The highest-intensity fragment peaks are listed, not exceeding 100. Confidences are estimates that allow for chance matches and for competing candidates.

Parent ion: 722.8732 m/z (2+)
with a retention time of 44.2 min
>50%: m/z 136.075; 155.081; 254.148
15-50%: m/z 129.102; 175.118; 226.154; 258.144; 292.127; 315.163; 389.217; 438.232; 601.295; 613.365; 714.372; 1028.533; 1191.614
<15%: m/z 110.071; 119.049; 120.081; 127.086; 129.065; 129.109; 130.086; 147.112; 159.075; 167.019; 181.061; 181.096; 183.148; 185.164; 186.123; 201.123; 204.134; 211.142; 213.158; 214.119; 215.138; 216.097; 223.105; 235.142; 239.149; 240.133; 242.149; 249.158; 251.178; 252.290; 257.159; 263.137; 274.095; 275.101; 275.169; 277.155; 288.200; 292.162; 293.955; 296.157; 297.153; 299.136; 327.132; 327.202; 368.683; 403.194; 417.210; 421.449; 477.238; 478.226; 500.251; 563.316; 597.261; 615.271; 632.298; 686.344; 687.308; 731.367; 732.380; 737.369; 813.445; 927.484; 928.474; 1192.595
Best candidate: PGVYTNVIYYQK (confidence 99%)
Modified residues: none
Elemental formula: C69H101N15O19
Share of listed intensity explained: 74%
Bond coverage: 10 of 11
Precursor neutral mass: 1443.732 Da
Order not fixed by the main ion series: P1-G2
Fragment assignments:
127.086 → a2
129.102 → y1-H2O
130.086 → y1-NH3
136.075 → Imm-Y
147.112 → y1
155.081 → b2
185.164 → internal VI-CO
186.123 → internal NV-CO
213.158 → internal VI
214.119 → internal NV
216.097 → internal TN
226.154 → a3
235.142 → internal VY-CO
254.148 → b3
257.159 → y2-H2O
258.144 → y2-NH3
263.137 → internal VY
275.169 → y2
292.127 → internal YQ
297.153 → internal TNV-H2O
299.136 → internal YY-CO
315.163 → internal TNV
327.132 → internal YY
327.202 → internal NVI
389.217 → a4
417.210 → b4
438.232 → y3
478.226 → internal VYTN
500.251 → b5-H2O
601.295 → y4
615.271 → b6-NH3
632.298 → b6
714.372 → y5
731.367 → b7
813.445 → y6
927.484 → y7
1028.533 → y8

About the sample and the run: The sample originates from Homo sapiens. Fragmentation by HCD.